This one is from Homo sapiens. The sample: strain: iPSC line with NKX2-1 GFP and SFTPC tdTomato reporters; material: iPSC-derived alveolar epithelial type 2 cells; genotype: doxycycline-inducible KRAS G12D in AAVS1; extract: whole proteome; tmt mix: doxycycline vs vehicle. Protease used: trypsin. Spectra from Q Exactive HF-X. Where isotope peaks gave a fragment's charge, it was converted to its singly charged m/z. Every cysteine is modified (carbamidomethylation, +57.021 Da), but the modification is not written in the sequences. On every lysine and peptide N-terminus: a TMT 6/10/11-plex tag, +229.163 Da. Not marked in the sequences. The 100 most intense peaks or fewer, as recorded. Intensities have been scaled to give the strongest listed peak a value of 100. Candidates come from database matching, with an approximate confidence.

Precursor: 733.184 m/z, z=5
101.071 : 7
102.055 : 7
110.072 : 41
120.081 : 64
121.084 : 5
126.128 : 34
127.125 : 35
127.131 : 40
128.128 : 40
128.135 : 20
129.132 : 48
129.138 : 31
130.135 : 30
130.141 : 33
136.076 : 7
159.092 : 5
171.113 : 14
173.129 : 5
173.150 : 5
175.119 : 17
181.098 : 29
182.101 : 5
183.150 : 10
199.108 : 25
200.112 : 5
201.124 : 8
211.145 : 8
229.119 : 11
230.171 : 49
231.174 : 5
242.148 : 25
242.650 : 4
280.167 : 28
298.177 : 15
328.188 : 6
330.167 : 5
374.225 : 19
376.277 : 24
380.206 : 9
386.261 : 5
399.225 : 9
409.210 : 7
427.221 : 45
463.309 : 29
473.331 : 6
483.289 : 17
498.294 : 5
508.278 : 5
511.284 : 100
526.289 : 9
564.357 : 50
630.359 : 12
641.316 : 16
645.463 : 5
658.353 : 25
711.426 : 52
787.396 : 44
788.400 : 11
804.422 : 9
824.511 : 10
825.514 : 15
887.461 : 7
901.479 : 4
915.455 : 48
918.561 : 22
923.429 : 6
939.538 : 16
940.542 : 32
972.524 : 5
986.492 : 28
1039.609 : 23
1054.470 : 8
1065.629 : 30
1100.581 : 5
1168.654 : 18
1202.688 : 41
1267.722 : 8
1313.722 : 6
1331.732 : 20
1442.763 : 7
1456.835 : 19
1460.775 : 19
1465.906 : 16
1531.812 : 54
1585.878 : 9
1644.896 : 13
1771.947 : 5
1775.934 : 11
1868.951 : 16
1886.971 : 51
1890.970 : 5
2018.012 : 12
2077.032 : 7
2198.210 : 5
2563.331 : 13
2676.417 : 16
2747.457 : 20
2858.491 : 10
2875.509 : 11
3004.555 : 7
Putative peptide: SGHFEQAIKEGEDMIAEEHFGSEKIR
Confidence in the match: confident
Other contenders: none close
PTMs: only the fixed ones
Backbone bonds with an ion: 20 of 25
From protein: Spectrin beta chain, non-erythrocytic 1 (SPTBN1, Q01082)
Species: Homo sapiens
Peaks accounted for: Imm-Q 101.071 | Imm-E 102.055 | Imm-H 110.072 | Imm-F 120.081 | Imm-F+i 121.084 | reporter 126.128 | reporter 127.125 | reporter 127.131 | reporter 128.128 | reporter 128.135 | reporter 129.132 | reporter 129.138 | reporter 130.135 | reporter 130.141 | y1 175.119 | whole tag 230.171 | whole tag+i 231.174 | b2 374.225 | a3 483.289 | b3 511.284 | a4 630.359 | y3 645.463 | b4 658.353 | b5 787.396 | b5+i 788.400 | a6 887.461 | b6 915.455 | y6 918.561 | b7 986.492 | y7 1065.629 | y8 1202.688 | y9-H2O 1313.722 | y9 1331.732 | y10-H2O 1442.763 | b9 1456.835 | y10 1460.775 | y11 1531.812 | b10 1585.878 | y12 1644.896 | b12 1771.947 | y13 1775.934 | b13-H2O 1868.951 | b13 1886.971 | y14 1890.970 | b14 2018.012 | y16 2077.032 | y18 2563.331 | y19 2676.417 | y20 2747.457 | y21-NH3 2858.491 | y21 2875.509 | y22 3004.555